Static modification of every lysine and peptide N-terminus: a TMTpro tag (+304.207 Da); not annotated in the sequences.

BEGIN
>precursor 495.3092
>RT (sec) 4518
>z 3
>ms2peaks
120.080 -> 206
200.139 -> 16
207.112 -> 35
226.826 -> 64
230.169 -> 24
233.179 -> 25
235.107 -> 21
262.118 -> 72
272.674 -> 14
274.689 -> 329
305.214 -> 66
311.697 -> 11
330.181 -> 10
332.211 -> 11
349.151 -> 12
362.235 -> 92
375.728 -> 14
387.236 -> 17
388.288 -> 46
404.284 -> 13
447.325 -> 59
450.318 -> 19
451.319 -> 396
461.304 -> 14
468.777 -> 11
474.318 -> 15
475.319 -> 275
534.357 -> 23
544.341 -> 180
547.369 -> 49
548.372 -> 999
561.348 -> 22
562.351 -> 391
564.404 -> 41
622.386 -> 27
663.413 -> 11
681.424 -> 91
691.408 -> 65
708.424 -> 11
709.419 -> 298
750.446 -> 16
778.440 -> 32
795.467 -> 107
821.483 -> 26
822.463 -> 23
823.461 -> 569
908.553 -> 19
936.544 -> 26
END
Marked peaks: 120.080 imm(F) | 207.112 internal-SF-CO | 235.107 internal-SF | 262.118 internal-FN | 274.689 y2++ | 305.214 intact tag | 349.151 internal-SFN | 362.235 b1 | 447.325 a2 | 451.319 y1 | 475.319 b2 | 534.357 a3 | 544.341 b3-H2O | 548.372 y2 | 562.351 b3 | 681.424 a4 | 691.408 b4-H2O | 709.419 b4 | 795.467 a5 | 823.461 b5 | 908.553 a6 | 936.544 b6
Rank 1: GISFNIPK
Posterior probability: 0.50
Could also be: GISFNLPK (0.50)
The sequence fits with Ile and with Leu.
Observed mass: 1482.906 Da

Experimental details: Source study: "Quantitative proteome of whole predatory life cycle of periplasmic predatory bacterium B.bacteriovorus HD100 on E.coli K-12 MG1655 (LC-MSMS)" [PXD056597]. Sampled organism(s): Bdellovibrio bacteriovorus HD100. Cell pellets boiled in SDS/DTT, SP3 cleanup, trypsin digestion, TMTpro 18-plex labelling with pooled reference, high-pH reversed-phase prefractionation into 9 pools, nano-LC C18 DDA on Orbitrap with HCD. Conditions of this sample: strain: HD100 and K-12 MG1655; material: cell pellet; genotype: wild type; medium: Ca/HEPES buffer. Proteolysis: trypsin. Spectrometer: Orbitrap Fusion Lumos.